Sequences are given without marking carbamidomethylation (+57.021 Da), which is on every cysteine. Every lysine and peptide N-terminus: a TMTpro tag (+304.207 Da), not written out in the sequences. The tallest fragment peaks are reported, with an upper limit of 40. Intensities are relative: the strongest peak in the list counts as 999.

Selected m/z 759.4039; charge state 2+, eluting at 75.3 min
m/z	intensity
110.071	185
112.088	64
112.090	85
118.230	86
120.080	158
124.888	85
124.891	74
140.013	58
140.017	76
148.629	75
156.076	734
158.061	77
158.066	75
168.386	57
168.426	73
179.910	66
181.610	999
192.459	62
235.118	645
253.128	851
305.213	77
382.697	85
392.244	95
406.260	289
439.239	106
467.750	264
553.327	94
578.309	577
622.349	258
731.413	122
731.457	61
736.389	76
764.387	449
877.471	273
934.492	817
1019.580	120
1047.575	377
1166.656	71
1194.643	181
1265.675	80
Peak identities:
| m/z | ion |
|---|---|
| 110.071 | immonium H |
| 120.080 | immonium F |
| 156.076 | y1 |
| 235.118 | y2-H2O |
| 253.128 | y2 |
| 305.213 | whole tag |
| 392.244 | b1 |
| 578.309 | b3 |
| 736.389 | a4 |
| 764.387 | b4 |
| 877.471 | b5 |
| 934.492 | b6 |
| 1019.580 | a7 |
| 1047.575 | b7 |
| 1166.656 | a8 |
| 1194.643 | b8 |
| 1265.675 | b9 |
ID: SADWLGLFAPH
Confidence: confident, 99%
Chemical formula: C66[13C]7H105N15[15N]2O18
Monoisotopic mass: 1516.7999 Da
Precursor error: -4.4 ppm
Intensity explained: 64%
Source protein: Acyl-coenzyme A diphosphatase NUDT19 (NUDT19, A8MXV4)
Termini: one end was not made by the enzyme
Order not shown by the fragments: A2-D3

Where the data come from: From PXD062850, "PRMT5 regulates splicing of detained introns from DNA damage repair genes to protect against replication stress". Sample organism: Homo sapiens. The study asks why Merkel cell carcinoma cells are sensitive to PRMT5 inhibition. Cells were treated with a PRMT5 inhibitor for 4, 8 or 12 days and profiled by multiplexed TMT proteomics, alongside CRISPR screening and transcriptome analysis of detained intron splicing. Conditions of this sample: material: Merkel cell carcinoma cells. Proteolysis: trypsin. Precursors were fragmented using HCD; instrument: Orbitrap Eclipse.